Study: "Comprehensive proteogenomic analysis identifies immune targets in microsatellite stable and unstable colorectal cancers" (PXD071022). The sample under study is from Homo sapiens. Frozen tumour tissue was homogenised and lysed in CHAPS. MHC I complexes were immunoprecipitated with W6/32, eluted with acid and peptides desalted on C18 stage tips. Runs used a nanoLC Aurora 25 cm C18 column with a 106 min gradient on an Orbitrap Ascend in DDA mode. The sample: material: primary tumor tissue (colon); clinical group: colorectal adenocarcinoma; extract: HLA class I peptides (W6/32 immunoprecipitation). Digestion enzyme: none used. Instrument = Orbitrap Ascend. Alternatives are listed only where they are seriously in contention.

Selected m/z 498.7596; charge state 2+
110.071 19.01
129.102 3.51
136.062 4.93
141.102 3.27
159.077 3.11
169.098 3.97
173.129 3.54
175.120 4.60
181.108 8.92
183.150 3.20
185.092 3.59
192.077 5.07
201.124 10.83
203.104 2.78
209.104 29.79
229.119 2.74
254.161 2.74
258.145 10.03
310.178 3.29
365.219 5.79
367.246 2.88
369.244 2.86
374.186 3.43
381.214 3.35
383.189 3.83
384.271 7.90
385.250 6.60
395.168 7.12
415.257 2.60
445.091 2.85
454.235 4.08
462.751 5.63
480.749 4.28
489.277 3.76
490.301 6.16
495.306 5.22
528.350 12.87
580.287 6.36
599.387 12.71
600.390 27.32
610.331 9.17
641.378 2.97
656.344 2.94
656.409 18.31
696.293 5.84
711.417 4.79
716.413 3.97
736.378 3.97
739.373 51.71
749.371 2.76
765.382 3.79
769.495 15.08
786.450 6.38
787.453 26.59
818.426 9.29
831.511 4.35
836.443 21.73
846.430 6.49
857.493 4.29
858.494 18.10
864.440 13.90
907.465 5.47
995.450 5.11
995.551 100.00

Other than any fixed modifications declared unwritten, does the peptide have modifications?
Nope.

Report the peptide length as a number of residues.
9 amino acid residues.

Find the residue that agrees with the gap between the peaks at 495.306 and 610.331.
Subtraction gives 115.025, which matches the residue mass of aspartate (D) (115.027).

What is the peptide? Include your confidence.
RPLQDEPAA
Confidence in the match: high, 99%

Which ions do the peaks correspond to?
254.161 b(2), 258.145 y(3), 367.246 b(3), 454.235 b(8)++, 495.306 b(4), 610.331 b(5), 739.373 b(6), 907.465 b(8)
Looks chimeric with: EVLGAPVKGK [z=2] - 229.119 b(2), 528.350 y(5), 599.387 y(6), 656.409 y(7), 769.495 y(8)